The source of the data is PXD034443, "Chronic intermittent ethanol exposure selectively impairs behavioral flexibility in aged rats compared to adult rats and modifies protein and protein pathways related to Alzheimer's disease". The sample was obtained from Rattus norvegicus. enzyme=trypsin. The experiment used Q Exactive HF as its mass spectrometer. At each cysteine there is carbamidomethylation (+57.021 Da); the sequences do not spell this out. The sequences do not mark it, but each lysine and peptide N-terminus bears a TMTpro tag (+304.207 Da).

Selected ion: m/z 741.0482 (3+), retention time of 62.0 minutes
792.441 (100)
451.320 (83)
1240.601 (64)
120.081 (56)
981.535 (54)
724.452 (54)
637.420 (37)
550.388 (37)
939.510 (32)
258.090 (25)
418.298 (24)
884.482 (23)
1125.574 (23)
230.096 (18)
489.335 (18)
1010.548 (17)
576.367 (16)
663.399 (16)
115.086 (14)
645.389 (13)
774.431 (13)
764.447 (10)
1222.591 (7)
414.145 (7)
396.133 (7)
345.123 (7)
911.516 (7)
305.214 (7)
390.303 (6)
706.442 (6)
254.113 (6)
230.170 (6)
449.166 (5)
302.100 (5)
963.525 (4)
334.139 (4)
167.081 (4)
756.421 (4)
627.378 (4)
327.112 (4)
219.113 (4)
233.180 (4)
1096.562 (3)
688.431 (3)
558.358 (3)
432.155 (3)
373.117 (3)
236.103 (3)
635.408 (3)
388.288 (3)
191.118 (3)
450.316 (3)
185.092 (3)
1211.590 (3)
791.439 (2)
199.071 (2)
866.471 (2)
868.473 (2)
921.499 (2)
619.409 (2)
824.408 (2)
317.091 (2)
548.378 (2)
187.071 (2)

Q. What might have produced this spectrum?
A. IASSEFADDPCSSVK
Confidence in the match: 99%

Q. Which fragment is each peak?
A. 792.441 (b5) | 451.320 (y1) | 1240.601 (b9) | 120.081 (imm. F) | 981.535 (y6) | 724.452 (y4) | 637.420 (y3) | 550.388 (y2) | 939.510 (b6) | 258.090 (internal PC) | 418.298 (b1) | 884.482 (y5) | 1125.574 (b8) | 230.096 (internal PC-CO) | 489.335 (b2) | 1010.548 (b7) | 576.367 (b3) | 663.399 (b4) | 645.389 (b4-H2O) | 774.431 (b5-H2O) | 764.447 (a5) | 1222.591 (b9-H2O) | 345.123 (internal PCS) | 911.516 (a6) | 305.214 (whole tag) | 390.303 (a1) | 706.442 (y4-H2O) | 449.166 (internal FADD) | 302.100 (internal ADD) | 963.525 (y6-H2O) | 334.139 (internal FAD) | 327.112 (internal PCS-H2O) | 219.113 (internal FA) | 1096.562 (y7) | 558.358 (b3-H2O) | 432.155 (internal PCSS) | 373.117 (internal DPC) | 635.408 (a4) | 191.118 (internal FA-CO) | 1211.590 (y8) | 866.471 (y5-H2O) | 921.499 (b6-H2O) | 619.409 (y3-H2O) | 548.378 (a3) | 187.071 (internal AD)

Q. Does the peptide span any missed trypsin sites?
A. No.

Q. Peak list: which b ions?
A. b1, b2, b3, b4, b5, b6, b7, b8 and b9.